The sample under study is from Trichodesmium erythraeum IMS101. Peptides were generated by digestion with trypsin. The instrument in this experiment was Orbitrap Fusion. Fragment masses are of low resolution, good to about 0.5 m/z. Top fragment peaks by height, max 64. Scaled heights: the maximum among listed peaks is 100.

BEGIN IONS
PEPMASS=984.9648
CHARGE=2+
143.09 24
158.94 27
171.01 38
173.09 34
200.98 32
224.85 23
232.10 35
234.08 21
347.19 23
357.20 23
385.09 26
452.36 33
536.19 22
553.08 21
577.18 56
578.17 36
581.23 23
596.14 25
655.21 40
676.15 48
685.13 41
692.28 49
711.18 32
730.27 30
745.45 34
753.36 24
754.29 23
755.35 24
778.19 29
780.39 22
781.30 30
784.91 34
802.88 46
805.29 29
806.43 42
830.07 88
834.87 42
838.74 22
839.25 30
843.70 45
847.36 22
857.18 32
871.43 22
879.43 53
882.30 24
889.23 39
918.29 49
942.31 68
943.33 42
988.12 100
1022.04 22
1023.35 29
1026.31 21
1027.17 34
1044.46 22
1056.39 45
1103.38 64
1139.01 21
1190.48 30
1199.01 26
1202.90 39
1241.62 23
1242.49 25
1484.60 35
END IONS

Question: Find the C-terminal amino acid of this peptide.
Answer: Arginine, symbol R.

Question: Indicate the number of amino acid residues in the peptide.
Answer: 18 amino acid residues.

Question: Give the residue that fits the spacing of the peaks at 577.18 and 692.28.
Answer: The difference is 115.10, which corresponds to aspartate (D), residue mass 115.03.

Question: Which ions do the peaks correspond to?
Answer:
143.09: a_2
158.94: immonium W
171.01: b_2
232.10: y_2
347.19: y_3
577.18: y_5
596.14: b_7-17
692.28: y_6
711.18: b_8-17
778.19: y_14^2+
805.29: y_7
942.31: y_8
943.33: y_8 iso1
1241.62: y_10
1484.60: y_13

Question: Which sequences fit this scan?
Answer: AVDQAGADWIHIDVMDGR
Estimated confidence: very high, 99%

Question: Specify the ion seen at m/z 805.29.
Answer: The peak at m/z 805.29 is assigned to y_7, which represents the last 7 residues (IDVMDGR), charge 1+.

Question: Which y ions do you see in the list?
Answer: y2, y3, y5, y6, y7, y8, y10, y13 and y14.

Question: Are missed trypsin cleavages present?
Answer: It has none.